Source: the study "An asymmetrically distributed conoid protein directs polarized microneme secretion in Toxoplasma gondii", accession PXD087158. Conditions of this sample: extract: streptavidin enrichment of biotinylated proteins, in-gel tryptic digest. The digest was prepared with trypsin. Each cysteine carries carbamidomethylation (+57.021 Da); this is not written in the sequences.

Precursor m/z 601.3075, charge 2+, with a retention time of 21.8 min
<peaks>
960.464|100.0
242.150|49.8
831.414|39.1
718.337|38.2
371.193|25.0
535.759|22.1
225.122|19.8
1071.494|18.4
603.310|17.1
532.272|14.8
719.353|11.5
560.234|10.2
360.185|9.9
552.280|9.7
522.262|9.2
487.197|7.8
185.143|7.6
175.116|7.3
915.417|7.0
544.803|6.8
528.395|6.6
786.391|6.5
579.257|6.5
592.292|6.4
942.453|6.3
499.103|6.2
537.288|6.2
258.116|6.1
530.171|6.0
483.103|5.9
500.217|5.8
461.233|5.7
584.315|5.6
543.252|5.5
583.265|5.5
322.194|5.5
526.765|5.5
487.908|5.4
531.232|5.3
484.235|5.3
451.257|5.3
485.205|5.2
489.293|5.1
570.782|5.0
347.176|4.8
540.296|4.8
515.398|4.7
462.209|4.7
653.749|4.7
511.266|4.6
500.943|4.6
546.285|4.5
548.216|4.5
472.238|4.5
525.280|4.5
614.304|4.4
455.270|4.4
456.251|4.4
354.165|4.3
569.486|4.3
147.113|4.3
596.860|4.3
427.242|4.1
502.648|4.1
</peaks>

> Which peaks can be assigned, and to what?
960.464 is y9; 242.150 is b2; 831.414 is y8; 718.337 is y7; 371.193 is b3; 535.759 is y10-H2O++; 225.122 is b2-NH3; 1071.494 is y10-NH3; 603.310 is y6; 532.272 is y5; 942.453 is y9-H2O; 461.233 is y4; 354.165 is b3-NH3; 147.113 is y1

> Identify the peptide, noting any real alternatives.
LQEIDAANAEK (prob. 0.99)

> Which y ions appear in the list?
y1, y4, y5, y6, y7, y8 and y9.